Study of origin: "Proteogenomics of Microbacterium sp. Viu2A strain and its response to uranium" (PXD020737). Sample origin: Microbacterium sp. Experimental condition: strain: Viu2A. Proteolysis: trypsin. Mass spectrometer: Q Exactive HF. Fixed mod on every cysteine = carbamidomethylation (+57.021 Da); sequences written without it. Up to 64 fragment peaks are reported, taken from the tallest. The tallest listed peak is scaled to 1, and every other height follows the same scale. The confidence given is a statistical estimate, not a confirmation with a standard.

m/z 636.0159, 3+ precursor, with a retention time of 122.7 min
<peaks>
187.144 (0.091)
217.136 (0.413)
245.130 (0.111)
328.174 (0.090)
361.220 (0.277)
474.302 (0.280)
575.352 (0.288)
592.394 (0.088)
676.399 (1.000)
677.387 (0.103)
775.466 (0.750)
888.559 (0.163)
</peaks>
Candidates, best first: {"MLTLTDNASAIVTTLVSR": "90%"}
PTMs: none | Cleavages seen: 7 of 17 | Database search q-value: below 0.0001 | From protein: Fe-S cluster assembly protein HesB (NMQ05_11975, A0ACD4B2H7) | Protein positions: 1-18 | Measured neutral mass: 1905.026 Da | Residues the ladder does not order: M1-L2, T3-A10, V16-R18
Fragment ions:
a2: 217.14
b2: 245.13
y3: 361.22
y4: 474.30
y5: 575.35
y6: 676.40
y7: 775.47
y8: 888.56